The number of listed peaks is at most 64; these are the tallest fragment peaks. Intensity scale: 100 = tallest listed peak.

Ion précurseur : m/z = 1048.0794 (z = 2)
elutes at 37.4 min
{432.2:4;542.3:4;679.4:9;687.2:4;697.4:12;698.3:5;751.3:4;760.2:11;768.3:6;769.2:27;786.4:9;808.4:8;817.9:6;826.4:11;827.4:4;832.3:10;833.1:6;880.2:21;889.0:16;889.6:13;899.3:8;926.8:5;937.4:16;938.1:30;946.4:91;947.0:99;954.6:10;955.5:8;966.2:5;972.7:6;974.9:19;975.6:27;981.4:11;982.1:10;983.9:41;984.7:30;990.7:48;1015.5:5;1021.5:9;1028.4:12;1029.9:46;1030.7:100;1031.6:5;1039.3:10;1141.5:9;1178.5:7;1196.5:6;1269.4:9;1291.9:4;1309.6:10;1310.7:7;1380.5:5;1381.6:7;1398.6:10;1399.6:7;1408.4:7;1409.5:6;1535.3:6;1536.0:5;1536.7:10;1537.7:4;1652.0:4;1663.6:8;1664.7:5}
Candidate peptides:
#1 DAASVDKVLELKEHKLDGK (99%)
Modifications: none; Formula: C91H155N25O31; Theoretical neutral mass: 2094.1321 Da; Precursor mass error: +5.8 ppm; Intensity explained: 45%; Bonds covered: 14 of 18; Protein match: Heterogeneous nuclear ribonucleoprotein D-like (HNRNPDL, O14979); Neutral mass: 2094.144 Da
Labelled peaks: 432.2 = y4+, 697.4 = y6+, 826.4 = y7+, 954.6 = y8+, 1196.5 = y10+, 1309.6 = y11+, 1536.7 = y13+, 1652.0 = y14+, 990.7 = y18++, 687.2 = b7+, 786.4 = b8+, 899.3 = b9+, 1028.4 = b10+, 1141.5 = b11+, 1269.4 = b12+, 1398.6 = b13+, 1663.6 = b15+, 889.0 = b16++, 946.4 = b17++, 974.9 = b18++, 542.3 = y5-H2O+, 679.4 = y6-H2O+, 808.4 = y7-H2O+, 937.4 = y8-NH3+, 1178.5 = y10-H2O+, 768.3 = b8-H2O+, 1380.5 = b13-H2O+, 1381.6 = b13-NH3+, 769.2 = b8-NH3+ or y13++, 1039.3 = precursor-H2O++, 698.3 = y6+ isotope, 827.4 = y7+ isotope, 1310.7 = y11+ isotope, 1399.6 = b13+ isotope, 1537.7 = y13+ isotope, 1664.7 = b15+ isotope

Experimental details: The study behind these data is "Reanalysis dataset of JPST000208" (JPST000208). Sample species: Homo sapiens. The sample: material: cultured cells; health: colorectal cancer; mixed cell lines: SW480 (non-metastatic) and SW620 (metastatic). Enzymatic digestion was performed using trypsin. Tandem mass spectra were obtained on LTQ Orbitrap Velos. Fragment masses are of low resolution, good to about 0.5 m/z.